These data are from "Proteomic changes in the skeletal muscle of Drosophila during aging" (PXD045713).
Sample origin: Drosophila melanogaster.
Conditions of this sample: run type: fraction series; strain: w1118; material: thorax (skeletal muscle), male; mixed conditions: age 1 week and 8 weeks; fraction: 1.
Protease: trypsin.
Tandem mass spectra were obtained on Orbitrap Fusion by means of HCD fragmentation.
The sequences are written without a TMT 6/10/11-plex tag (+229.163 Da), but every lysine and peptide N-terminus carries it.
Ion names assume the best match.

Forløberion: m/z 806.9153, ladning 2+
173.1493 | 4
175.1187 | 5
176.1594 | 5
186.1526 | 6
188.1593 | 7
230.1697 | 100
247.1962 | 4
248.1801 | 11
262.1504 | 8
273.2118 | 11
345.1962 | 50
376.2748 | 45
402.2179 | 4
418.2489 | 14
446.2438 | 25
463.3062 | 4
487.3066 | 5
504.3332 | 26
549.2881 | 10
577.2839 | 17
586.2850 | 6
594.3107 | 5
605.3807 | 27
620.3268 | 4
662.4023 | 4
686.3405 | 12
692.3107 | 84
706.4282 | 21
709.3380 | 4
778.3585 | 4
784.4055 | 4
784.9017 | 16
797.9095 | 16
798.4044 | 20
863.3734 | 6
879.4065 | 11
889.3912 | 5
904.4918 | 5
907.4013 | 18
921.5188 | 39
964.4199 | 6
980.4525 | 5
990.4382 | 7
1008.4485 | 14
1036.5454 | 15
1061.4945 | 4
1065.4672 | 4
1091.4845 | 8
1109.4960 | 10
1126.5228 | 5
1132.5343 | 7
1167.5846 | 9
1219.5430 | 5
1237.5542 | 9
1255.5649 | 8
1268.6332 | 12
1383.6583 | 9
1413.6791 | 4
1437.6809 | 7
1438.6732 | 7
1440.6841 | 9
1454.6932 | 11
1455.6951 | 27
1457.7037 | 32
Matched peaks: 376.2748 (y1+), 504.3332 (y2+), 605.3807 (y3+), 706.4282 (y4+), 921.5188 (y6+), 1036.5454 (y7+), 1167.5846 (y8+), 1268.6332 (y9+), 345.1962 (b1+), 446.2438 (b2+), 577.2839 (b3+), 692.3107 (b4+), 907.4013 (b6+), 1008.4485 (b7+), 1109.4960 (b8+), 1237.5542 (b9+), 487.3066 (y2-NH3+), 904.4918 (y6-NH3+), 889.3912 (b6-H2O+), 990.4382 (b7-H2O+), 1091.4845 (b8-H2O+), 1219.5430 (b9-H2O+), 418.2489 (a2+), 549.2881 (a3+), 879.4065 (a6+), 980.4525 (a7+), 797.9095 (p-H2O++), 798.4044 (p-NH3++), 230.1697 (cleaved tag)
Peptide: DTMDNTTTQK
ID confidence: high, 99%
Alternative assignments: none close
Elemental formula: C60[13C]8H115N15[15N]2O25S; Monoisotopic mass: 1611.8180 Da; Intensity explained: 70%; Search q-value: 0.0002; Protein match: Pre-mRNA-processing-splicing factor 8 (Prp8, A1Z8U0); Residues: 1710-1719; Protein's organism: Drosophila melanogaster; Residues whose order the peaks leave open: N5-T6